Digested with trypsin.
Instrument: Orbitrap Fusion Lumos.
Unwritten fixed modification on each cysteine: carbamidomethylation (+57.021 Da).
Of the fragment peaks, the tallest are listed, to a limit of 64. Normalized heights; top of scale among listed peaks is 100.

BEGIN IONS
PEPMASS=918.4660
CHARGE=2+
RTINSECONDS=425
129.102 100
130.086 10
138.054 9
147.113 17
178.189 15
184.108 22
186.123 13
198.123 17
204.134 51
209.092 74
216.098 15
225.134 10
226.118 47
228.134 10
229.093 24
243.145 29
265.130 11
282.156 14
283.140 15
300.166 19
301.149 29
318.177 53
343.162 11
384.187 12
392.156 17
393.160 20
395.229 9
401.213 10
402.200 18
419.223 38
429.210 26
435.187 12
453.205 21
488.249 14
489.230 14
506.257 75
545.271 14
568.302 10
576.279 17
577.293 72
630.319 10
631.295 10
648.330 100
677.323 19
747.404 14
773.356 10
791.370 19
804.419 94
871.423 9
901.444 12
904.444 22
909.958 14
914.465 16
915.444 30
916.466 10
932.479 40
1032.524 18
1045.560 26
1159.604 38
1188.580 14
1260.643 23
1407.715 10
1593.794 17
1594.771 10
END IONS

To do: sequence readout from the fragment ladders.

Taking the precursor at m/z 918.4660 with its charge of 2+, we get a neutral mass of 1834.917 Da.

With water plus a proton (19.018) as the starting point, the y ladder from the C-terminus reads:
y1 147.113: +128.095 = K
y2 204.134: +57.021 = G
y3 318.177: +114.043 = N
y4 419.223: +101.046 = T
y5 506.257: +87.034 = S
y6 577.293: +71.036 = A
y7 648.330: +71.037 = A
y8 747.404: +99.074 = V
y9 804.419: +57.015 = G
y10 932.479: +128.060 = Q
y11 1045.560: +113.081 = L/I
y12 1159.604: +114.044 = N
y13 1260.643: +101.039 = T
y14 1407.715: +147.072 = F
y ion 1593.794: +186.079 = a gap (could be W, or A + D, or E + G, in either order)
Delta mass, final y ion to intact peptide (MH+): 242.13 = a gap (could be E + L/I, or K + N, in either order)

Stepping through the b ions from the N-terminus, beginning from a proton (1.007):
b2 243.145: +242.138 = a gap (could be E + L/I, or K + N, in either order)
b3 300.166: +57.021 = G
b4 429.210: +129.044 = E
b5 576.279: +147.069 = F
b6 677.323: +101.044 = T
b7 791.370: +114.047 = N
b8 904.444: +113.074 = L/I

Reading, N- to C-terminus: (242.138 Da)GEFTNLQGVAASTNGK (unresolved stretches are given as masses). I and L are not distinguished.

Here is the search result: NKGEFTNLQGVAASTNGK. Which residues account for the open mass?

242.138 Da is NK, whose residues add up to 242.138.
The whole peptide comes to 1834.917 Da, against 1834.917 measured.

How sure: secure, 99%
Peak identities: y1-H2O 129.10, y1-NH3 130.09, y1 147.11, y2-H2O 186.12, y2 204.13, TN internal 216.10, b2-H2O 225.13, b2-NH3 226.12, NL internal 228.13, b2 243.15, b3-H2O 282.16, b3-NH3 283.14, b3 300.17, y3-NH3 301.15, y3 318.18, y4-H2O 401.21, y4-NH3 402.20, y4 419.22, b4 429.21, GEFT internal 435.19, y5-H2O 488.25, y5-NH3 489.23, y5 506.26, b10 2+ 545.27, b5 576.28, y6 577.29, b12 2+ 630.32, y7-NH3 631.30, y7 648.33, b6 677.32, y8 747.40, b7-H2O 773.36, b7 791.37, y9 804.42, b8 904.44, parent-NH3 2+ 909.96, y10-H2O 914.47, y10-NH3 915.44, y10 932.48, b9 1032.52, y11 1045.56, y12 1159.60, y13 1260.64, y14 1407.72, y16 1593.79